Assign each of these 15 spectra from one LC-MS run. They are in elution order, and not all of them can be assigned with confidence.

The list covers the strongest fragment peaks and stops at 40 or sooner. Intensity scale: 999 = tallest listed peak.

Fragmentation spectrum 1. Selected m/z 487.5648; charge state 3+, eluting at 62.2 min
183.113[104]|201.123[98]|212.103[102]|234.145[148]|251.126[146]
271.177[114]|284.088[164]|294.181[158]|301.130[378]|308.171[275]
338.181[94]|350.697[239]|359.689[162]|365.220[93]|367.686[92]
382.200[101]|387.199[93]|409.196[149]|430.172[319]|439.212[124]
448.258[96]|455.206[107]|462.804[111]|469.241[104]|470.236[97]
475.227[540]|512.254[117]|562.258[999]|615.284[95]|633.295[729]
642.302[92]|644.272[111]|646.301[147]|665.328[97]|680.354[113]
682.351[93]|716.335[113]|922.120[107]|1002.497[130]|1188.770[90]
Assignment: LGHMIQM(ox)ASGNER via the M+1 peak
ID confidence: secure
Other candidates: nothing close
Ion assignments:
183.113[104] <n/a>|201.123[98] <n/a>|212.103[102] <n/a>|234.145[148] <n/a>|251.126[146] <n/a>
271.177[114] <n/a>|284.088[164] <n/a>|294.181[158] <n/a>|301.130[378] <n/a>|308.171[275] <b3+>
338.181[94] <n/a>|350.697[239] <n/a>|359.689[162] <n/a>|365.220[93] <n/a>|367.686[92] <n/a>
382.200[101] <n/a>|387.199[93] <n/a>|409.196[149] <n/a>|430.172[319] <n/a>|439.212[124] <b4+>
448.258[96] <n/a>|455.206[107] <n/a>|462.804[111] <n/a>|469.241[104] <n/a>|470.236[97] <n/a>
475.227[540] <y4+>|512.254[117] <n/a>|562.258[999] <y5+>|615.284[95] <y6-H2O+>|633.295[729] <y6+>
642.302[92] <n/a>|644.272[111] <n/a>|646.301[147] <n/a>|665.328[97] <n/a>|680.354[113] <b6+>
682.351[93] <n/a>|716.335[113] <y7-CH4SO+>|922.120[107] <n/a>|1002.497[130] <n/a>|1188.770[90] <n/a>

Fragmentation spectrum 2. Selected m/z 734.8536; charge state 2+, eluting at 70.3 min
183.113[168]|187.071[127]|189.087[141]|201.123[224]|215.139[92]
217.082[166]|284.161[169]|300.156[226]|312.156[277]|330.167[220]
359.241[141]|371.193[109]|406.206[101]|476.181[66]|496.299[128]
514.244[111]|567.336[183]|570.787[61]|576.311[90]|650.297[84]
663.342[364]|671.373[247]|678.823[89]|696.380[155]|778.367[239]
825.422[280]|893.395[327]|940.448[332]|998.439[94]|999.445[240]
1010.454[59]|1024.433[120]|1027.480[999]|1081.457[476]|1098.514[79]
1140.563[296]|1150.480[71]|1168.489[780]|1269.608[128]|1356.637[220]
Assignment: GEIAVGYQSSDVDK via the M+1 peak
ID confidence: probable
Other candidates: nothing close
Ion assignments:
183.113[168] <n/a>|187.071[127] <b2+>|189.087[141] <n/a>|201.123[224] <n/a>|215.139[92] <n/a>
217.082[166] <n/a>|284.161[169] <n/a>|300.156[226] <b3+>|312.156[277] <n/a>|330.167[220] <n/a>
359.241[141] <n/a>|371.193[109] <b4+>|406.206[101] <n/a>|476.181[66] <n/a>|496.299[128] <n/a>
514.244[111] <n/a>|567.336[183] <n/a>|570.787[61] <n/a>|576.311[90] <n/a>|650.297[84] <y6+>
663.342[364] <n/a>|671.373[247] <n/a>|678.823[89] <n/a>|696.380[155] <n/a>|778.367[239] <y7+>
825.422[280] <n/a>|893.395[327] <n/a>|940.448[332] <n/a>|998.439[94] <y9+>|999.445[240] <y9+ 13C>
1010.454[59] <n/a>|1024.433[120] <n/a>|1027.480[999] <n/a>|1081.457[476] <n/a>|1098.514[79] <n/a>
1140.563[296] <n/a>|1150.480[71] <n/a>|1168.489[780] <n/a>|1269.608[128] <n/a>|1356.637[220] <n/a>

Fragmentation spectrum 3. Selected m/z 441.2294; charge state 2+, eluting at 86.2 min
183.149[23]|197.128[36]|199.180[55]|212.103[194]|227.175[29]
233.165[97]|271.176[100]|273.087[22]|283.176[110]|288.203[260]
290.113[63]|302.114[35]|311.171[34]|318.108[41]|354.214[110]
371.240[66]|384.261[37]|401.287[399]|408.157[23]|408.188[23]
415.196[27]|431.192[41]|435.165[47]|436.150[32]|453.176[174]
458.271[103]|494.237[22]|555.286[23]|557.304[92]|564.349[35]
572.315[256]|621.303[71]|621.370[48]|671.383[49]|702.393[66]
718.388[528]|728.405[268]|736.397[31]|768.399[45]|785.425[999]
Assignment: YD(-h2o)GYLLR
ID confidence: probable
Other candidates: nothing close
Ion assignments:
183.149[23] <n/a>|197.128[36] <n/a>|199.180[55] <n/a>|212.103[194] <n/a>|227.175[29] <n/a>
233.165[97] <n/a>|271.176[100] <y2-NH3+>|273.087[22] <n/a>|283.176[110] <n/a>|288.203[260] <y2+>
290.113[63] <a3+>|302.114[35] <n/a>|311.171[34] <n/a>|318.108[41] <b3+>|354.214[110] <n/a>
371.240[66] <n/a>|384.261[37] <y3-NH3+>|401.287[399] <y3+>|408.157[23] <n/a>|408.188[23] <n/a>
415.196[27] <n/a>|431.192[41] <D(-h2o)GYL internal>|435.165[47] <n/a>|436.150[32] <n/a>|453.176[174] <n/a>
458.271[103] <n/a>|494.237[22] <n/a>|555.286[23] <n/a>|557.304[92] <n/a>|564.349[35] <y4+>
572.315[256] <n/a>|621.303[71] <n/a>|621.370[48] <y5+>|671.383[49] <n/a>|702.393[66] <n/a>
718.388[528] <y6+>|728.405[268] <n/a>|736.397[31] <n/a>|768.399[45] <n/a>|785.425[999] <n/a>

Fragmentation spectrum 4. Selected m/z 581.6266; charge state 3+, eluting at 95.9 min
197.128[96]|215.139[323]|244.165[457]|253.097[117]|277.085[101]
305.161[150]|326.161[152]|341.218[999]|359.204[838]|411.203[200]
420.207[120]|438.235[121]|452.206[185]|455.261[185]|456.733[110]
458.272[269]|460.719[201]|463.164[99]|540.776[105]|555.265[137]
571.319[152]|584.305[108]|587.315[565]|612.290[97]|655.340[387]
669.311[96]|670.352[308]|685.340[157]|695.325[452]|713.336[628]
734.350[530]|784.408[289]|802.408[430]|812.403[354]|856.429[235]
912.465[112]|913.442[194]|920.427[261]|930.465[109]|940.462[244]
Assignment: WRPDGTVQFAENPPK via the M+1 peak
ID confidence: secure
Other candidates: nothing close
Ion assignments:
197.128[96] <n/a>|215.139[323] <n/a>|244.165[457] <y2+>|253.097[117] <n/a>|277.085[101] <n/a>
305.161[150] <n/a>|326.161[152] <b2-NH3+>|341.218[999] <y3+>|359.204[838] <n/a>|411.203[200] <n/a>
420.207[120] <n/a>|438.235[121] <y4-NH3+>|452.206[185] <n/a>|455.261[185] <y4+>|456.733[110] <y8-H2O++>
458.272[269] <n/a>|460.719[201] <n/a>|463.164[99] <n/a>|540.776[105] <n/a>|555.265[137] <b4+>
571.319[152] <n/a>|584.305[108] <y5+>|587.315[565] <n/a>|612.290[97] <b5+>|655.340[387] <y6+>
669.311[96] <n/a>|670.352[308] <n/a>|685.340[157] <a6+>|695.325[452] <b6-H2O+>|713.336[628] <b6+>
734.350[530] <n/a>|784.408[289] <a7+>|802.408[430] <y7+>|812.403[354] <b7+>|856.429[235] <n/a>
912.465[112] <y8-H2O+>|913.442[194] <y8-NH3+>|920.427[261] <n/a>|930.465[109] <y8+>|940.462[244] <b8+>

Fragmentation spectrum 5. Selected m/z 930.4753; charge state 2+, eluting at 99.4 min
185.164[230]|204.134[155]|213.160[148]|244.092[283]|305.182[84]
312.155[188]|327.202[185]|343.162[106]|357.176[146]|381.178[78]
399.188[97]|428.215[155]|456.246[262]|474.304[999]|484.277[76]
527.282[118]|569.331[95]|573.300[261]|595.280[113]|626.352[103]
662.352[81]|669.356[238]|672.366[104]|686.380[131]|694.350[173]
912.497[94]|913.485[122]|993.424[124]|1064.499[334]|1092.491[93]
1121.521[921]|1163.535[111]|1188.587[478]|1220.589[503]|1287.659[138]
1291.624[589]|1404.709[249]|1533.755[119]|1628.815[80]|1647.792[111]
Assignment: IVNELAVGPASDVPNGTGK with a sodium ion in place of a proton (+21.982 Da) (unlocalised)
ID confidence: probable
Other candidates: nothing close
Ion assignments:
185.164[230] <a2+>|204.134[155] <y2+>|213.160[148] <b2+>|244.092[283] <NE internal>|305.182[84] <y3+>
312.155[188] <n/a>|327.202[185] <b3+>|343.162[106] <VNE internal>|357.176[146] <NEL internal>|381.178[78] <n/a>
399.188[97] <n/a>|428.215[155] <NELA internal>|456.246[262] <b4+>|474.304[999] <n/a>|484.277[76] <n/a>
527.282[118] <n/a>|569.331[95] <b5+>|573.300[261] <y6+>|595.280[113] <n/a>|626.352[103] <n/a>
662.352[81] <n/a>|669.356[238] <n/a>|672.366[104] <y7+>|686.380[131] <n/a>|694.350[173] <y15-NH3++>
912.497[94] <n/a>|913.485[122] <n/a>|993.424[124] <n/a>|1064.499[334] <y11+>|1092.491[93] <n/a>
1121.521[921] <y12+>|1163.535[111] <n/a>|1188.587[478] <b12+>|1220.589[503] <y13+>|1287.659[138] <b13+>
1291.624[589] <y14+>|1404.709[249] <y15+>|1533.755[119] <y16+>|1628.815[80] <n/a>|1647.792[111] <y17+>

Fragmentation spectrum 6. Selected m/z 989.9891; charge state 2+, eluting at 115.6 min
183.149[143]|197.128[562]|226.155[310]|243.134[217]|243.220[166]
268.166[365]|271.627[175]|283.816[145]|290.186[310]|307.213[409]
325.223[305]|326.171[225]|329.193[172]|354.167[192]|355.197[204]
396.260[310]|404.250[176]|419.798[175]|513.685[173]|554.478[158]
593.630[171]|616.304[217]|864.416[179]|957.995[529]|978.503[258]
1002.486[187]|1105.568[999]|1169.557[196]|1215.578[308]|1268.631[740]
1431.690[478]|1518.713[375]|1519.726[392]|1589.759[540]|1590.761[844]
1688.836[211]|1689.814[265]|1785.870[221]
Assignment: KPVASYYGALTFGTEAM(ox)R via the M+1 peak
ID confidence: uncertain
Other candidates: nothing close
Ion assignments:
183.149[143] <n/a>|197.128[562] <n/a>|226.155[310] <b2+>|243.134[217] <n/a>|243.220[166] <n/a>
268.166[365] <n/a>|271.627[175] <n/a>|283.816[145] <n/a>|290.186[310] <n/a>|307.213[409] <b3-H2O+>
325.223[305] <b3+>|326.171[225] <n/a>|329.193[172] <y3-CH4SO+>|354.167[192] <n/a>|355.197[204] <n/a>
396.260[310] <b4+>|404.250[176] <n/a>|419.798[175] <n/a>|513.685[173] <n/a>|554.478[158] <n/a>
593.630[171] <n/a>|616.304[217] <y6-CH4SO+>|864.416[179] <y8-CH4SO+>|957.995[529] <n/a>|978.503[258] <n/a>
1002.486[187] <n/a>|1105.568[999] <y11-CH4SO+>|1169.557[196] <y11+>|1215.578[308] <n/a>|1268.631[740] <y12-CH4SO+>
1431.690[478] <y13-CH4SO+>|1518.713[375] <y14-CH4SO+>|1519.726[392] <y14-CH4SO+ 13C>|1589.759[540] <y15-CH4SO+>|1590.761[844] <y15-CH4SO+ 13C>
1688.836[211] <y16-CH4SO+>|1689.814[265] <n/a>|1785.870[221] <b17-H2O+>

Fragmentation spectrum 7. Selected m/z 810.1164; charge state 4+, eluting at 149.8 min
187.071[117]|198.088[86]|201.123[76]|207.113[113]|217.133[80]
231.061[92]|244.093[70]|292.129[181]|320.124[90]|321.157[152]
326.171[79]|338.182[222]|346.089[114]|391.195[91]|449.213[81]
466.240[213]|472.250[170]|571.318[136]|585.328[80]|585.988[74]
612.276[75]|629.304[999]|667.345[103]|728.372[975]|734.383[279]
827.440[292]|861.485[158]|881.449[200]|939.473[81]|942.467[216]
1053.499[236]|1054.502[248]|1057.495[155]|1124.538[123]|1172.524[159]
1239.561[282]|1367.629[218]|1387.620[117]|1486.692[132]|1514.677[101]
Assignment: LRDVSYFGDADQFSFTGSADDDVVYQYR via the M+1 peak
ID confidence: secure
Other candidates: nothing close
Ion assignments:
187.071[117] <DA internal>|198.088[86] <n/a>|201.123[76] <n/a>|207.113[113] <n/a>|217.133[80] <n/a>
231.061[92] <DD internal>|244.093[70] <DQ internal>|292.129[181] <YQ internal>|320.124[90] <FGD internal>|321.157[152] <y2-NH3+>
326.171[79] <n/a>|338.182[222] <y2+>|346.089[114] <DDD internal>|391.195[91] <VYQ internal>|449.213[81] <y3-NH3+>
466.240[213] <y3+>|472.250[170] <n/a>|571.318[136] <b5+>|585.328[80] <n/a>|585.988[74] <n/a>
612.276[75] <y4-NH3+>|629.304[999] <y4+>|667.345[103] <n/a>|728.372[975] <y5+>|734.383[279] <b6+>
827.440[292] <y6+>|861.485[158] <n/a>|881.449[200] <b7+>|939.473[81] <n/a>|942.467[216] <y7+>
1053.499[236] <b9+>|1054.502[248] <b9+ 13C>|1057.495[155] <y8+>|1124.538[123] <b10+>|1172.524[159] <y9+>
1239.561[282] <b11+>|1367.629[218] <b12+>|1387.620[117] <y12+>|1486.692[132] <a13+>|1514.677[101] <b13+>

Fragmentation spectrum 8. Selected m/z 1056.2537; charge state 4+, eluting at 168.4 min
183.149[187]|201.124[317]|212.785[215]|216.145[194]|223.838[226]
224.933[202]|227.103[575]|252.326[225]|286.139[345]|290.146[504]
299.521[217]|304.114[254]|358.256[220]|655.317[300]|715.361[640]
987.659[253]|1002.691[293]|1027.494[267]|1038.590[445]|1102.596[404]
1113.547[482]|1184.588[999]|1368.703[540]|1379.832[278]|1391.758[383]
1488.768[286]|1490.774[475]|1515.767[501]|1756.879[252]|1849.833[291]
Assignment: AIETAIRDGADAIAFPELSLTGYNVQDAAQDM(ox)AMHIDDR via the M+1 peak
ID confidence: uncertain
Other candidates: AIETAIRDGADAIAFPELSLTGYNVQDAAQDMAM(ox)HIDDR via the M+1 peak [outside chance]
Ion assignments (top candidate):
183.149[187] <n/a>|201.124[317] <n/a>|212.785[215] <n/a>|216.145[194] <n/a>|223.838[226] <n/a>
224.933[202] <n/a>|227.103[575] <n/a>|252.326[225] <n/a>|286.139[345] <n/a>|290.146[504] <y2+>
299.521[217] <n/a>|304.114[254] <n/a>|358.256[220] <n/a>|655.317[300] <y5+>|715.361[640] <n/a>
987.659[253] <n/a>|1002.691[293] <n/a>|1027.494[267] <n/a>|1038.590[445] <n/a>|1102.596[404] <n/a>
1113.547[482] <b11+>|1184.588[999] <b12+>|1368.703[540] <b14+>|1379.832[278] <n/a>|1391.758[383] <n/a>
1488.768[286] <n/a>|1490.774[475] <n/a>|1515.767[501] <b15+>|1756.879[252] <n/a>|1849.833[291] <n/a>

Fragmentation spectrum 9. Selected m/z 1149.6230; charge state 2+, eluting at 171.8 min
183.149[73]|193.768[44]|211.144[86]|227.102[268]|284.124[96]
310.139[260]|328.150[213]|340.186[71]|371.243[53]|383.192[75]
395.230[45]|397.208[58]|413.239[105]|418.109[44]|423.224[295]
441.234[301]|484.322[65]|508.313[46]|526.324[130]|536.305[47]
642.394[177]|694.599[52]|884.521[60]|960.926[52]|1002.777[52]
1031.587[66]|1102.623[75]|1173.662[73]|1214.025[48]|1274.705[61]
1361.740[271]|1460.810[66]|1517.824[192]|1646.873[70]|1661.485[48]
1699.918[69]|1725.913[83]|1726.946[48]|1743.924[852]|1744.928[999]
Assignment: LPETLPEGVSTAAFLEGTLPVR via the M+1 peak
ID confidence: secure
Other candidates: nothing close
Ion assignments:
183.149[73] <a2+>|193.768[44] <n/a>|211.144[86] <b2+>|227.102[268] <PE internal>|284.124[96] <PEG internal>
310.139[260] <PET-H2O internal>|328.150[213] <PET internal>|340.186[71] <b3+>|371.243[53] <y3+>|383.192[75] <PEGV internal>
395.230[45] <n/a>|397.208[58] <LPEG internal>|413.239[105] <a4+>|418.109[44] <n/a>|423.224[295] <b4-H2O+>
441.234[301] <b4+>|484.322[65] <y4+>|508.313[46] <n/a>|526.324[130] <n/a>|536.305[47] <b5-H2O+>
642.394[177] <y6+>|694.599[52] <n/a>|884.521[60] <y8+>|960.926[52] <n/a>|1002.777[52] <n/a>
1031.587[66] <y9+>|1102.623[75] <y10+>|1173.662[73] <y11+>|1214.025[48] <n/a>|1274.705[61] <y12+>
1361.740[271] <y13+>|1460.810[66] <y14+>|1517.824[192] <y15+>|1646.873[70] <y16+>|1661.485[48] <n/a>
1699.918[69] <n/a>|1725.913[83] <y17-H2O+>|1726.946[48] <n/a>|1743.924[852] <y17+>|1744.928[999] <y17+ 13C>

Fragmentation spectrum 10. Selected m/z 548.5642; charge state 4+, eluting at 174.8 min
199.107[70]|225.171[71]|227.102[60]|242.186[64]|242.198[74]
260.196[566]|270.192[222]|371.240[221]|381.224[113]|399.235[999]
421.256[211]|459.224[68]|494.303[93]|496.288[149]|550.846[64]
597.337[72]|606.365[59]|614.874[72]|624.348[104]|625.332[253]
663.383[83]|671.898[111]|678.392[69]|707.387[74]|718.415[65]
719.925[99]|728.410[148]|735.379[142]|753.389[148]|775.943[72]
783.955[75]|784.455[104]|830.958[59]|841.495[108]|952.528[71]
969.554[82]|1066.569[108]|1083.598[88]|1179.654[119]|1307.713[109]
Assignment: RIEPEQLN(-nh3)QLLRPVFDLK
ID confidence: outside chance
Other candidates: RIEPEQLNQ(-nh3)LLRPVFDLK [outside chance]
Ion assignments (top candidate):
199.107[70] <EP-CO internal>|225.171[71] <n/a>|227.102[60] <EP internal>|242.186[64] <y2-H2O+>|242.198[74] <a2+>
260.196[566] <y2+>|270.192[222] <b2+>|371.240[221] <a3+>|381.224[113] <b3-H2O+>|399.235[999] <b3+>
421.256[211] <n/a>|459.224[68] <PVFD internal>|494.303[93] <y8++>|496.288[149] <b4+>|550.846[64] <y9++>
597.337[72] <a5+>|606.365[59] <y10-NH3++>|614.874[72] <y10++>|624.348[104] <n/a>|625.332[253] <b5+>
663.383[83] <y11++>|671.898[111] <n/a>|678.392[69] <n/a>|707.387[74] <n/a>|718.415[65] <y6+>
719.925[99] <y12++>|728.410[148] <b12-H2O++>|735.379[142] <b6-H2O+>|753.389[148] <b6+>|775.943[72] <n/a>
783.955[75] <y13++>|784.455[104] <y13++ 13C>|830.958[59] <n/a>|841.495[108] <n/a>|952.528[71] <n/a>
969.554[82] <n/a>|1066.569[108] <n/a>|1083.598[88] <n/a>|1179.654[119] <n/a>|1307.713[109] <n/a>

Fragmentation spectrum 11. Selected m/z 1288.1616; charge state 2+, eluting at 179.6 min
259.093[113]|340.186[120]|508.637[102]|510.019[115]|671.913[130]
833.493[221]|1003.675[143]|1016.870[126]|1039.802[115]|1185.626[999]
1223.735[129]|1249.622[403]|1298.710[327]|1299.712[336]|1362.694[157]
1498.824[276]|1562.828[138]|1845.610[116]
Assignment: GLDGVQAEELSILPGM(ox)DEIFGLVR via the M+1 peak
ID confidence: uncertain
Other candidates: GLDGVQAEELSILP(ox)GMDEIFGLVR via the M+1 peak [outside chance]
Ion assignments (top candidate):
259.093[113] <n/a>|340.186[120] <n/a>|508.637[102] <n/a>|510.019[115] <n/a>|671.913[130] <n/a>
833.493[221] <y7+>|1003.675[143] <n/a>|1016.870[126] <n/a>|1039.802[115] <n/a>|1185.626[999] <y11-CH4SO+>
1223.735[129] <n/a>|1249.622[403] <y11+>|1298.710[327] <y12-CH4SO+>|1299.712[336] <y12-CH4SO+ 13C>|1362.694[157] <y12+>
1498.824[276] <y14-CH4SO+>|1562.828[138] <y14+>|1845.610[116] <n/a>

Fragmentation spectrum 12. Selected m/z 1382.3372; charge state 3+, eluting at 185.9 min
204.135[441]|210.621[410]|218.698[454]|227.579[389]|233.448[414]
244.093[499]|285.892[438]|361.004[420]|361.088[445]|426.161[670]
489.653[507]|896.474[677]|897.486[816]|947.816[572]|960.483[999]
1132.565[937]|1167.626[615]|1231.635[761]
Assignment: EAGADFVGFEDYIEKIQNGWTDVDVIVATPDVM(ox)GQLGK via the M+2 peak
ID confidence: uncertain
Other candidates: EAGADFVGFEDYIEKIQN(deam)GWTDVDVIVATPDVM(ox)GQLGK via the M+1 peak [outside chance]
Ion assignments (top candidate):
204.135[441] <y2+>|210.621[410] <n/a>|218.698[454] <n/a>|227.579[389] <n/a>|233.448[414] <n/a>
244.093[499] <GAD internal>|285.892[438] <n/a>|361.004[420] <n/a>|361.088[445] <n/a>|426.161[670] <b5-H2O+>
489.653[507] <n/a>|896.474[677] <n/a>|897.486[816] <n/a>|947.816[572] <n/a>|960.483[999] <y9+>
1132.565[937] <y11+>|1167.626[615] <n/a>|1231.635[761] <y12+>

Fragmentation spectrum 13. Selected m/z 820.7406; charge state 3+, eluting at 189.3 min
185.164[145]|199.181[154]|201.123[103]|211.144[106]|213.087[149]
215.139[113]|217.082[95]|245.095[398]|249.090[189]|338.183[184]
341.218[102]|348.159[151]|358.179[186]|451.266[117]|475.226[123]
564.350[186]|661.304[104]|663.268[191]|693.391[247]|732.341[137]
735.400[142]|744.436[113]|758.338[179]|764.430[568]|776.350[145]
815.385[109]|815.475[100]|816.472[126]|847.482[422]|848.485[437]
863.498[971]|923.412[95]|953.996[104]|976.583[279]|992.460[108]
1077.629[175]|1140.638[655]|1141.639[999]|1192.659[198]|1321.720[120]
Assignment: M(ox)TVEADIFTDGADTIVAELLYR via the M+1 peak
ID confidence: secure
Other candidates: nothing close
Ion assignments:
185.164[145] <n/a>|199.181[154] <n/a>|201.123[103] <TV internal>|211.144[106] <n/a>|213.087[149] <n/a>
215.139[113] <TI internal>|217.082[95] <TD internal>|245.095[398] <n/a>|249.090[189] <b2+>|338.183[184] <y2+>
341.218[102] <n/a>|348.159[151] <b3+>|358.179[186] <n/a>|451.266[117] <y3+>|475.226[123] <n/a>
564.350[186] <y4+>|661.304[104] <n/a>|663.268[191] <b6+>|693.391[247] <y5+>|732.341[137] <n/a>
735.400[142] <n/a>|744.436[113] <n/a>|758.338[179] <b7-H2O+>|764.430[568] <y6+>|776.350[145] <b7+>
815.385[109] <n/a>|815.475[100] <n/a>|816.472[126] <n/a>|847.482[422] <n/a>|848.485[437] <n/a>
863.498[971] <y7+>|923.412[95] <b8+>|953.996[104] <n/a>|976.583[279] <y8+>|992.460[108] <n/a>
1077.629[175] <y9+>|1140.638[655] <n/a>|1141.639[999] <n/a>|1192.659[198] <y10+>|1321.720[120] <n/a>

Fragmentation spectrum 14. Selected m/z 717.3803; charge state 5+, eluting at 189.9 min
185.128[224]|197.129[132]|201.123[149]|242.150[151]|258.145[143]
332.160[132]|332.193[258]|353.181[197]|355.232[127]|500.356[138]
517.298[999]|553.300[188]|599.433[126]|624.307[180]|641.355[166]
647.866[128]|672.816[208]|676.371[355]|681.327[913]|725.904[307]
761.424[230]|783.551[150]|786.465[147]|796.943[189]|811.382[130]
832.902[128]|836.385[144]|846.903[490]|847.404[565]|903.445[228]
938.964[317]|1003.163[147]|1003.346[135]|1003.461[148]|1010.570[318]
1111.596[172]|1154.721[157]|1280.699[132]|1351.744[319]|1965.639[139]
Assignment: FREAEGGKLGSDNPYAIAIAAVAGNVSHLLLDGQK via the M+1 peak
ID confidence: probable
Other candidates: nothing close
Ion assignments:
185.128[224] <AI internal>|197.129[132] <n/a>|201.123[149] <n/a>|242.150[151] <AAV internal>|258.145[143] <y2-NH3+>
332.160[132] <PYA internal>|332.193[258] <y3+>|353.181[197] <n/a>|355.232[127] <IAAV internal>|500.356[138] <n/a>
517.298[999] <n/a>|553.300[188] <n/a>|599.433[126] <n/a>|624.307[180] <b12++>|641.355[166] <n/a>
647.866[128] <n/a>|672.816[208] <b13-NH3++>|676.371[355] <y13++>|681.327[913] <b13++>|725.904[307] <y14++>
761.424[230] <y15++>|783.551[150] <n/a>|786.465[147] <y7+>|796.943[189] <y16++>|811.382[130] <b15++>
832.902[128] <n/a>|836.385[144] <n/a>|846.903[490] <b16++>|847.404[565] <b16++ 13C>|903.445[228] <b17++>
938.964[317] <b18++>|1003.163[147] <n/a>|1003.346[135] <n/a>|1003.461[148] <n/a>|1010.570[318] <y9+>
1111.596[172] <n/a>|1154.721[157] <n/a>|1280.699[132] <y12+>|1351.744[319] <y13+>|1965.639[139] <n/a>

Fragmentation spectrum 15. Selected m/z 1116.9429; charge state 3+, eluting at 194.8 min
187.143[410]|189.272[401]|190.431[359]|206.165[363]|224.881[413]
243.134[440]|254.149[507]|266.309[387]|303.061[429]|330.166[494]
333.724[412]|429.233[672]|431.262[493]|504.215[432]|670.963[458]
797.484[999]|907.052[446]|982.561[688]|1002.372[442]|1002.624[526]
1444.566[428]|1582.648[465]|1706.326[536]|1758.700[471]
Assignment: TIDVLIDTAPEGLSEQIEEIVVNAPGVIGINK via the M+2 peak
ID confidence: uncertain
Other candidates: nothing close
Ion assignments:
187.143[410] <a2+>|189.272[401] <n/a>|190.431[359] <n/a>|206.165[363] <n/a>|224.881[413] <n/a>
243.134[440] <n/a>|254.149[507] <PGV internal>|266.309[387] <n/a>|303.061[429] <n/a>|330.166[494] <b3+>
333.724[412] <n/a>|429.233[672] <b4+>|431.262[493] <y4+>|504.215[432] <n/a>|670.963[458] <n/a>
797.484[999] <y8+>|907.052[446] <n/a>|982.561[688] <y10+>|1002.372[442] <n/a>|1002.624[526] <n/a>
1444.566[428] <n/a>|1582.648[465] <n/a>|1706.326[536] <n/a>|1758.700[471] <n/a>

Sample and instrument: The sample was taken from Chlorobaculum tepidum TLS. Label-free proteomics of the green sulfur bacterium Chlorobaculum tepidum at different metabolic states: sulfur production (10 h), start (20 h) and end (40 h) of sulfur consumption after incubation. Whole cell lysates and purified extracellular sulfur globules were analysed. Experimental condition: material: whole cell lysate; time: 40 hours post incubation. Proteins were subjected to digestion with trypsin. Fragmentation technique: HCD.